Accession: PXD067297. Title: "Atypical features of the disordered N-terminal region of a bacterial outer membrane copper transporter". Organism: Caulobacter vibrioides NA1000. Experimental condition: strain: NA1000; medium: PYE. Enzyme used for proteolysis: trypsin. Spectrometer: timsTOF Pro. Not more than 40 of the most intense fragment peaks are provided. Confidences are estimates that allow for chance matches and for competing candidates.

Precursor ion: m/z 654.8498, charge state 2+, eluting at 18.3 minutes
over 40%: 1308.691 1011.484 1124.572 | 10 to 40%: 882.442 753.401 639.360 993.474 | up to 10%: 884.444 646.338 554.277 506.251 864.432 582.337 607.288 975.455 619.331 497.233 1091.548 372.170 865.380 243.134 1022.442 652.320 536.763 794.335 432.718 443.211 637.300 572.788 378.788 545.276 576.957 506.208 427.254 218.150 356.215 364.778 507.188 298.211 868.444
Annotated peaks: 218.15: y2; 582.34: y5; 639.36: y6; 753.40: y7; 882.44: y8; 1011.48: y9; 506.25: y9^2; 1124.57: y10; 619.33: y11^2; 298.21: b3; 427.25: b4; 1091.55: b10; 864.43: y8-H2O; 432.72: y8-H2O^2; 993.47: y9-H2O; 554.28: y10-NH3^2; 572.79: b11-H2O^2; 646.34: p-NH3^2; 1308.69: p; 243.13: int(IE); 356.22: int(LIE)
Candidate peptides:
#1 ALIEENGGH(+57.02)IAK | likely